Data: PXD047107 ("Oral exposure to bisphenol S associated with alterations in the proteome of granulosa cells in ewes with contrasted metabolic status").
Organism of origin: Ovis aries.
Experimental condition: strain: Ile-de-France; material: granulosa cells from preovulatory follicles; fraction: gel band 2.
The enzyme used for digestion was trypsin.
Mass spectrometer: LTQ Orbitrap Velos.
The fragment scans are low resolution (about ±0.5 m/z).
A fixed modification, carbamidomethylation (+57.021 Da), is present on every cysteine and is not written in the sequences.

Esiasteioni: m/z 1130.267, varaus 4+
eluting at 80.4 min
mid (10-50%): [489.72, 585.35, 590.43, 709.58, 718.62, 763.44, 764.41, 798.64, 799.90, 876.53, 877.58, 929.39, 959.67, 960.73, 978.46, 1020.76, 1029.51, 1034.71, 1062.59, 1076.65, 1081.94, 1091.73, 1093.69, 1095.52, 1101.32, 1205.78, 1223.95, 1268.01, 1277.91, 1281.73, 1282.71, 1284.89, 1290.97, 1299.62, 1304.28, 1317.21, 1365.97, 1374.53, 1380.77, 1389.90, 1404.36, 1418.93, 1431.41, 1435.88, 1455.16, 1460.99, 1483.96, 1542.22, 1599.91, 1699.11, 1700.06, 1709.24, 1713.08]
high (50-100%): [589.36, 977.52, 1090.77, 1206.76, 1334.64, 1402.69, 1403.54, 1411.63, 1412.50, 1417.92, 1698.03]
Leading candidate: RPCFSDLTLDETYVPKPFDEKFFTFHADICTLPDTEK with a calcium ion in place of two protons (+37.947 Da) (unlocalised) (confidence 40%); alternatively something unlisted (confidence 60%)
Observed mass: 4517.039 Da
Peak annotations: 589.36 (y5); 1076.65 (y9); 1411.63 (y23²⁺); 1460.99 (y24²⁺); 1542.22 (y25²⁺); 763.44 (b6); 876.53 (b7); 977.52 (b8); 1090.77 (b9); 1205.78 (b10); 1334.64 (b11); 1435.88 (b12); 718.62 (b12²⁺); 799.90 (b13²⁺); 1698.03 (b14); 1713.08 (b28-H2O²⁺); 1062.59 (y26³⁺ or a9); 590.43 (y5 isotope); 877.58 (b7 isotope); 978.46 (b8 isotope); 1091.73 (b9 isotope); 1699.11 (b14 isotope)